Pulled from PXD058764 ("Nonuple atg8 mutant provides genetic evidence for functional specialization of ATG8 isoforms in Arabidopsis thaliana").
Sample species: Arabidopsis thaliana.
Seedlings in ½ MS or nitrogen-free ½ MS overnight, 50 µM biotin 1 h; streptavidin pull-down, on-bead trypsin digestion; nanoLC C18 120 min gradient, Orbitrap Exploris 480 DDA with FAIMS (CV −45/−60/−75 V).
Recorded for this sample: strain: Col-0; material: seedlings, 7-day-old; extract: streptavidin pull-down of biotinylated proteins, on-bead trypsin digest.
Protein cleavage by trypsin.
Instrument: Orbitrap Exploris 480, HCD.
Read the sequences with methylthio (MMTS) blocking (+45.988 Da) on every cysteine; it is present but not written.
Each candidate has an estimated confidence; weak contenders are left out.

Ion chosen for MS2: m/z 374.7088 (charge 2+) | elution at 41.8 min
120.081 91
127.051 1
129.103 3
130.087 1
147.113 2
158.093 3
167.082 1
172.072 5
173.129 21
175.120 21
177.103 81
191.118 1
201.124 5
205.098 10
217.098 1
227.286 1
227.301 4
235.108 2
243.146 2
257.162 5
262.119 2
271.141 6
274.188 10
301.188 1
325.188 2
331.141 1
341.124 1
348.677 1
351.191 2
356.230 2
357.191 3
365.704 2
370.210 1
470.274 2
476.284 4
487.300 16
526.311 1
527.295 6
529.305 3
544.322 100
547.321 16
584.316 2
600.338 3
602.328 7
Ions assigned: 175.12 [y1 +R] | 274.19 [y2 +V] | 487.30 [y4 +NV] | 544.32 [y5 +G] | 205.10 [b2 +GF] | 262.12 [b3 +G] | 158.09 [y1-NH3] | 257.16 [y2-NH3] | 356.23 [y3-NH3] | 470.27 [y4-NH3] | 527.30 [y5-NH3] | 177.10 [a2] | 365.70 [p-H2O^2+] | 172.07 [int GN] | 271.14 [int GNV] | 370.21 [int GNVV] | 120.08 [immonium F]
What it could be:
1. GFGNVVR	moderate